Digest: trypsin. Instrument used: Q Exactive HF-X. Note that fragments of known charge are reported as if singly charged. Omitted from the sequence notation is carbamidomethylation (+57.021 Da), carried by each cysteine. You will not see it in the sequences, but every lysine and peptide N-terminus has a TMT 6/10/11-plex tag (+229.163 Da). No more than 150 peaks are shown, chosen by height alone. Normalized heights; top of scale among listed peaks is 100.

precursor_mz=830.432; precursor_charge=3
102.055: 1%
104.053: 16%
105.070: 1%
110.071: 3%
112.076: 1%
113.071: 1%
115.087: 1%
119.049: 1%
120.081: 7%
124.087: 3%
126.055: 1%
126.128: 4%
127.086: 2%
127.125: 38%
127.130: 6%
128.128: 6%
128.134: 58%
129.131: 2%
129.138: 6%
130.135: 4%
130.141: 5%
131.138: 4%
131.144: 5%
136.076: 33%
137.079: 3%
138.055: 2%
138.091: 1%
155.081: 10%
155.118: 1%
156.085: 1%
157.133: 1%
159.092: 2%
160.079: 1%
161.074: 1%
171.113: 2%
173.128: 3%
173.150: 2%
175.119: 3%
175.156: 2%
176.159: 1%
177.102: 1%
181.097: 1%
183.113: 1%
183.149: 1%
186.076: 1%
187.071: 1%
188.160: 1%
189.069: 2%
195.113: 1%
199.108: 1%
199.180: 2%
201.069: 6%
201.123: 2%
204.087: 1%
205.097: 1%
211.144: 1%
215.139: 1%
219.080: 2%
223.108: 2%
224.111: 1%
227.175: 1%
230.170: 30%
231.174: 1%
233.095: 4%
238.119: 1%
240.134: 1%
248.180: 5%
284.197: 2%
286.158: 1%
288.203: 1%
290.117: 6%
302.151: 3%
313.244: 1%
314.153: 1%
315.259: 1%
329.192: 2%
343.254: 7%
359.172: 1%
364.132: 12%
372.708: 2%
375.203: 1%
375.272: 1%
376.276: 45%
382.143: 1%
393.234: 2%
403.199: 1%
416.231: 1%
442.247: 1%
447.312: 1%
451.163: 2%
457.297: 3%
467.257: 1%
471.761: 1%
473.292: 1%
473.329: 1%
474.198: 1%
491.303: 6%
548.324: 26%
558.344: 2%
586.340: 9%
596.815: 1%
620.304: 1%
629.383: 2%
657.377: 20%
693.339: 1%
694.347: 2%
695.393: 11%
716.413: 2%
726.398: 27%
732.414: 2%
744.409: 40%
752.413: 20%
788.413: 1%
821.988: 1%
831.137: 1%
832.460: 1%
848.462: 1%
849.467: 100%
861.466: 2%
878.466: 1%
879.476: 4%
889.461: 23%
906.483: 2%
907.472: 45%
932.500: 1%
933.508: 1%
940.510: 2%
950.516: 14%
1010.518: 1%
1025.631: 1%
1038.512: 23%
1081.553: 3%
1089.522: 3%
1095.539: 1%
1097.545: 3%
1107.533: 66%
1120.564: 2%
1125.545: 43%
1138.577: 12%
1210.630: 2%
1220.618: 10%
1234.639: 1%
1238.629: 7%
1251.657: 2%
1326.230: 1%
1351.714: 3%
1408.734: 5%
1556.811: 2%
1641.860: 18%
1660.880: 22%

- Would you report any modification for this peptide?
  No, nothing to report.

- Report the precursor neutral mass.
  The neutral mass is 2488.274 Da, from (m/z − 1.00728) × 3.

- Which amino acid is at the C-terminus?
  Lysine, K.

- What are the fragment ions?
  imm(E) 102.055, imm(M) 104.053, imm(F) 120.081, reporter ion 126.128, int(PG-28) 127.086, reporter ion 127.125, reporter ion 127.130, reporter ion 128.128, reporter ion 128.134, reporter ion 129.131, reporter ion 129.138, reporter ion 130.135, reporter ion 130.141, reporter ion 131.138, reporter ion 131.144, imm(Y) 136.076, imm(Y) iso1 137.079, int(PG) 155.081, int(PG) iso1 156.085, int(GM-28) 161.074, int(LG) 171.113, int(SI-28) 173.128, int(GF-28) 177.102, int(TP-18) 181.097, int(SI-18) 183.113, int(GM) 189.069, int(TP) 199.108, int(IL-28) 199.180, int(MS-18) 201.069, int(SI) 201.123, int(GF) 205.097, int(MS) 219.080, int(IL) 227.175, cleaved tag 230.170, cleaved tag iso1 231.174, int(MT) 233.095, int(ILG) 284.197, int(GMT) 290.117, int(LGM) 302.151, a1 315.259, b1 343.254, int(PGFG) 359.172, int(SYM-18) 364.132, y1 376.276, int(SYM) 382.143, int(LGMT) 403.199, y6-18(2+) 416.231, b2 457.297, y2-18 473.292, int(PGFGD) 474.198, y2 491.303, y3 548.324, a3 558.344, b3 586.340, a4 629.383, b4 657.377, y4 695.393, a5 716.413, y12(2+) 726.398, b5 744.409, y5 752.413, y6 849.467, a6 879.476, b6-18 889.461, b6 907.472, y7-18 932.500, y7-18 iso1 933.508, y7 950.516, a7 1010.518, b7 1038.512, y8 1081.553, a8 1097.545, b8-18 1107.533, y9-18 1120.564, b8 1125.545, y9 1138.577, a9 1210.630, b9-18 1220.618, y10-17 1234.639, b9 1238.629, y10 1251.657, b10 1351.714, b11 1408.734

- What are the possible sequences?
    INEASYMSILGMTPGFGDK	0.99

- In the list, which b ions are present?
  b1, b2, b3, b4, b5, b6, b7, b8, b9, b10 and b11.

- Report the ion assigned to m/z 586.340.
  m/z: 586.340 | Ion: b3 | Description: the first 3 residues (INE), charge 1+

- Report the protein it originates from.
  Glutamate dehydrogenase 1, mitochondrial (GLUD1, P00367), residues 284 to 302.